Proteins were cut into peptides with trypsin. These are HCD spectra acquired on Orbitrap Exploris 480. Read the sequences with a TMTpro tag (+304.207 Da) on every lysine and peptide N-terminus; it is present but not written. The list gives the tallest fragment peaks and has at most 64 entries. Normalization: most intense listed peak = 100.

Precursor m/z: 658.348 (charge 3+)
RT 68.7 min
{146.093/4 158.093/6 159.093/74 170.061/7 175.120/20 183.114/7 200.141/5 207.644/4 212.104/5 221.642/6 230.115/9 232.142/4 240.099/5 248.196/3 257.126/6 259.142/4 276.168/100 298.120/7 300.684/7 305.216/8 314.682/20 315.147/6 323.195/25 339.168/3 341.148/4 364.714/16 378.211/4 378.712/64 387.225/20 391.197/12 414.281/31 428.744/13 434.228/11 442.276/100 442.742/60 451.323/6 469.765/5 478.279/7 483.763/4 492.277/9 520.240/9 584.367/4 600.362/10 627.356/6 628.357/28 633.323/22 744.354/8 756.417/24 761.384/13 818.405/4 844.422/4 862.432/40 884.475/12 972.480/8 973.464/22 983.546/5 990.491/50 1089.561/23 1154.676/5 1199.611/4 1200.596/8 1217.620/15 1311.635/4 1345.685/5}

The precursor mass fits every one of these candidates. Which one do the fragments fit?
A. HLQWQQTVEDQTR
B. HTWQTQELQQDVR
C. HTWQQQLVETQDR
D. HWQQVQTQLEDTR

Option: D; peptide: HWQQVQTQLEDTR.

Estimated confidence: very high
Fragment assignments: y1-17 = 158.093; immonium W = 159.093; y1 = 175.120; internal-QT-18 = 212.104; b1(2+) = 221.642; internal-QT = 230.115; internal-QQ = 257.126; y2-17 = 259.142; y2 = 276.168; whole tag = 305.216; b2(2+) = 314.682; internal-WQ = 315.147; b3(2+) = 378.712; y3 = 391.197; a1 = 414.281; b4-17(2+) = 434.228; b1 = 442.276; b4(2+) = 442.742; b5-17(2+) = 483.763; b5(2+) = 492.277; y4 = 520.240; a2 = 600.362; b2 = 628.357; y5 = 633.323; y6-17 = 744.354; b3 = 756.417; y6 = 761.384; y7-18 = 844.422; y7 = 862.432; b4 = 884.475; y8-18 = 972.480; y8-17 = 973.464; b5 = 983.546; y8 = 990.491; y9 = 1089.561; y10-18 = 1199.611; y10-17 = 1200.596; y10 = 1217.620; y11 = 1345.685